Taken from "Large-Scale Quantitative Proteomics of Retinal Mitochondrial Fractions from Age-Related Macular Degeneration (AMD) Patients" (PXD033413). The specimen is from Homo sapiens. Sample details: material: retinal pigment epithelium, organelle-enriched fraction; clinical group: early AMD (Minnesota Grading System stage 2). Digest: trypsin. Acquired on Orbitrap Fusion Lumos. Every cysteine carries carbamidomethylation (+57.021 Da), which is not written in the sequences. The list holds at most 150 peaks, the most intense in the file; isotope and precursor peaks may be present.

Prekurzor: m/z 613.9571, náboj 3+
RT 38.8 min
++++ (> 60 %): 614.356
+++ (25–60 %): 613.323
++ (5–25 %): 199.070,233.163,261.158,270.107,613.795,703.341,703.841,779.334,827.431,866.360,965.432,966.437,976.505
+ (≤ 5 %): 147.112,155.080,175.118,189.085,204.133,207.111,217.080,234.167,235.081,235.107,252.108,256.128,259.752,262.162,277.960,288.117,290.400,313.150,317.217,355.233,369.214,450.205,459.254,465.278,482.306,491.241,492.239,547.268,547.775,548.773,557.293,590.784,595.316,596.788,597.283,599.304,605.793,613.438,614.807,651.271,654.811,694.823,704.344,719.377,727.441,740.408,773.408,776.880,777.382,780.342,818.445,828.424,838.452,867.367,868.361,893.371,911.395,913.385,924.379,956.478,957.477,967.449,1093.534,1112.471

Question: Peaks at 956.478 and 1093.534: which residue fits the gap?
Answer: For a gap of 137.056, the match is histidine (H), with residue mass 137.059.

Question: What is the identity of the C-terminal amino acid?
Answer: Arginine, i.e. R.

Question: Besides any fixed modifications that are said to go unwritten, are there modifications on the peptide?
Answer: Negative.

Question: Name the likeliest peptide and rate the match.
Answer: DTAFPGASHESSGNPPLR
ID confidence: high

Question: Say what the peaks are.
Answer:
| m/z | ion |
|---|---|
| 175.118 | y1 |
| 189.085 | a2 |
| 199.070 | b2-H2O |
| 217.080 | b2 |
| 270.107 | b3-H2O |
| 288.117 | b3 |
| 313.150 | int. PGAS |
| 450.205 | int. PGASH |
| 465.278 | y4-NH3 |
| 482.306 | y4 |
| 547.268 | y10++ |
| 590.784 | y11++ |
| 654.811 | y13++ |
| 694.823 | y14-NH3++ |
| 703.341 | y14++ |
| 703.841 | y14++ isotope |
| 704.344 | y14++ 2nd isotope |
| 740.408 | y7 |
| 776.880 | y15++ |
| 777.382 | y15++ isotope |
| 827.431 | y8 |
| 866.360 | b9-H2O |
| 867.367 | b9-H2O isotope |
| 956.478 | y9 |
| 957.477 | y9 isotope |
| 1093.534 | y10 |

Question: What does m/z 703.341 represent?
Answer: m/z 703.341 is labelled y14++, which refers to the last 14 residues (PGASHESSGNPPLR), charge 2+.